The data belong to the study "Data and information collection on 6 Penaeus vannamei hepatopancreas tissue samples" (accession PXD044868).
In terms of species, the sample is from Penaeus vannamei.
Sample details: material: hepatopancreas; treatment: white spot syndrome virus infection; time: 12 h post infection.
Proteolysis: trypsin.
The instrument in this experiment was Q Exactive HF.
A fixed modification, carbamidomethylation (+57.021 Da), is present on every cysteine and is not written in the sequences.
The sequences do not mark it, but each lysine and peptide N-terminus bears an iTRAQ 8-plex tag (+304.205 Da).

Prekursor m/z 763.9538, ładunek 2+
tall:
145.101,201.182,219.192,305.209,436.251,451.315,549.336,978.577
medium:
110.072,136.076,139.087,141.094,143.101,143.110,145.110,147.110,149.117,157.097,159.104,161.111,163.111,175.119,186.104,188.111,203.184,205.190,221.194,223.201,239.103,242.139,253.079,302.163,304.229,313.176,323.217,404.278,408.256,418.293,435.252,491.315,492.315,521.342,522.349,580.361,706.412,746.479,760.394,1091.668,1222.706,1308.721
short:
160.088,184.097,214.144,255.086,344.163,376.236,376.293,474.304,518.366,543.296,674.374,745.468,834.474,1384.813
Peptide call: MIPSTIEK
Confidence: 0.95
Runners-up: none in contention
Modifications: only the fixed ones; Formula: C54[13C]14H119N15[15N]2O19S; Bond coverage: 5 of 7; From protein: Proteasome subunit alpha type (C7M84_009489, A0A3R7PNG1); Position in protein: 59-66; Neutral mass: 1525.893 Da; Peptide ends: one end was not made by the enzyme; Order not fixed by the main ion series: P3-T5
Marked peaks: 408.256 [a1]; 436.251 [b1]; 451.315 [y1]; 521.342 [a2]; 549.336 [b2]; 580.361 [y2]; 834.474 [b5]; 978.577 [y6]; 1091.668 [y7]